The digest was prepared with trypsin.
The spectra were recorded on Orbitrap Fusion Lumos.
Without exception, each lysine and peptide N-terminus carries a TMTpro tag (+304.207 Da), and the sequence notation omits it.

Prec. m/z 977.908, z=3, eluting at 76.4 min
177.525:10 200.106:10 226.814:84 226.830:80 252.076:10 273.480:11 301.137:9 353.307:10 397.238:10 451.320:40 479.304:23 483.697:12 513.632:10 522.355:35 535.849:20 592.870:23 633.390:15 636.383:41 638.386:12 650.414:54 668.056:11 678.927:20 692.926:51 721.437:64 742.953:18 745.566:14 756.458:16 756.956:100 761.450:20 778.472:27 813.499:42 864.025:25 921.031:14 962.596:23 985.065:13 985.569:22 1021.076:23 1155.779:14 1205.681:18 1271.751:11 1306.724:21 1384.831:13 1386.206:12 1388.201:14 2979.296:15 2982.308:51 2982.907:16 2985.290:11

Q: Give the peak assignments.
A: {"y1": 451.320, "b3^2+": 479.304, "y2": 522.355, "b4^2+": 535.849, "b5^2+": 592.870, "y3-NH3": 633.390, "b6^2+": 636.383, "y3": 650.414, "b7^2+": 692.926, "b8^2+": 721.437, "b9^2+": 756.956, "y4-NH3": 761.450, "y4": 778.472, "b10^2+": 813.499, "b11^2+": 864.025, "b13^2+": 921.031, "y6": 962.596, "b14^2+": 985.569, "b15^2+": 1021.076, "y9": 1205.681, "b6": 1271.751, "y10": 1306.724, "b7": 1384.831}

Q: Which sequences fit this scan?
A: KGYINSLGALTGGQ(deam)ALQQAK (very strong, 98%)

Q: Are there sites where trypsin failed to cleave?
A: 1, located after K1.

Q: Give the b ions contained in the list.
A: b3, b4, b5, b6, b7, b8, b9, b10, b11, b13, b14 and b15.

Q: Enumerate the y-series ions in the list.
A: y1, y2, y3, y4, y6, y9 and y10.

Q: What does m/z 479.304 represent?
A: The signal at m/z 479.304 corresponds to b3^2+, namely the first 3 residues (KGY), charge 2+.